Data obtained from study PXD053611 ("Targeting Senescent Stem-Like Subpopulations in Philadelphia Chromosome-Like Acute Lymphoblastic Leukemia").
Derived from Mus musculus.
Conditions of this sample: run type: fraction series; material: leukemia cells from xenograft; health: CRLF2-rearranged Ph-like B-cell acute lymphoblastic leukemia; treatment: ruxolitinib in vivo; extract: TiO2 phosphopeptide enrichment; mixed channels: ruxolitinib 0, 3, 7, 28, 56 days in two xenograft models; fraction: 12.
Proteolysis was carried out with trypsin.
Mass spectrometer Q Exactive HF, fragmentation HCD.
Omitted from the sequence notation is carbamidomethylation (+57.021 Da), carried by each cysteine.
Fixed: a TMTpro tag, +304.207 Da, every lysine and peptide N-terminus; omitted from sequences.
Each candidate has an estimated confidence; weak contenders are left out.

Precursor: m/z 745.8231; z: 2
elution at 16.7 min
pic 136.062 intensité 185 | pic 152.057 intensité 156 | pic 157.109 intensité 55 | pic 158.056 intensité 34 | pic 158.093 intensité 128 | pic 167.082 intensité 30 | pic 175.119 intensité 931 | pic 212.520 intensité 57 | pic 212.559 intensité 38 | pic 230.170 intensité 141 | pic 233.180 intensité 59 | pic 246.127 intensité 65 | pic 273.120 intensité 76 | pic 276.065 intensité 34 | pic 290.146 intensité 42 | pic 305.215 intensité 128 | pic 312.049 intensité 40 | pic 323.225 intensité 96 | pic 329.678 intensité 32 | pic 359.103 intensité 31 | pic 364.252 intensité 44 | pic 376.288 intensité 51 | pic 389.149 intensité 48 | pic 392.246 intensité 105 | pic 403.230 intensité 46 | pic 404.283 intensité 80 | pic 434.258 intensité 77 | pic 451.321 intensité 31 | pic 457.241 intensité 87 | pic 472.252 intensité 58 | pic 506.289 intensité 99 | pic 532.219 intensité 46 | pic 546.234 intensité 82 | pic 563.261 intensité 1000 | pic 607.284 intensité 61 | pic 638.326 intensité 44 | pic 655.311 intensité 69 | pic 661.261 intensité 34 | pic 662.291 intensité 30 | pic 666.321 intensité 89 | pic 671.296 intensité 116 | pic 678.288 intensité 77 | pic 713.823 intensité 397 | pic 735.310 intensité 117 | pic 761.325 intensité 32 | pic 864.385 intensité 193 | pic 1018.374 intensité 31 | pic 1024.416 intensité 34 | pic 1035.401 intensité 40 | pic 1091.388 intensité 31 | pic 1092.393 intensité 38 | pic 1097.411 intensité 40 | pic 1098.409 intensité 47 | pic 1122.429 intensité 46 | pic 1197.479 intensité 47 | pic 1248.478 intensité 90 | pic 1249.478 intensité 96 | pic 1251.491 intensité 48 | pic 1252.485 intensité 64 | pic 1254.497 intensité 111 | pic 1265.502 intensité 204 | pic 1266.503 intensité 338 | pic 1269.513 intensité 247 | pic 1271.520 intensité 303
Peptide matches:
1. SNCM(+15.99)DCLDR	confident, 99%
Molecular formula: C50[13C]7H96N16[15N]2O22S3 | Calculated mass: 1489.6284 Da | Matched intensity: 51% | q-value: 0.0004 | Taxon: Mus musculus | Neutral mass: 1489.632 Da | Order not fixed by the main ion series: none
Assignments: 175.119 [y1], 290.146 [y2], 403.230 [y3], 563.261 [y4], 678.288 [y5], 392.246 [b1], 506.289 [b2], 666.321 [b3], 157.109 [y1-H2O], 158.093 [y1-NH3], 273.120 [y2-NH3], 546.234 [y4-NH3], 661.261 [y5-NH3], 761.325 [y6-CH4SO], 1035.401 [y8-CH4SO], 864.385 [b5-CH4SO], 1024.416 [b6-CH4SO], 364.252 [a1], 638.326 [a3], 713.823 [parent-CH4SO^2+], 389.149 [int(DCL)], 305.215 [cleaved tag]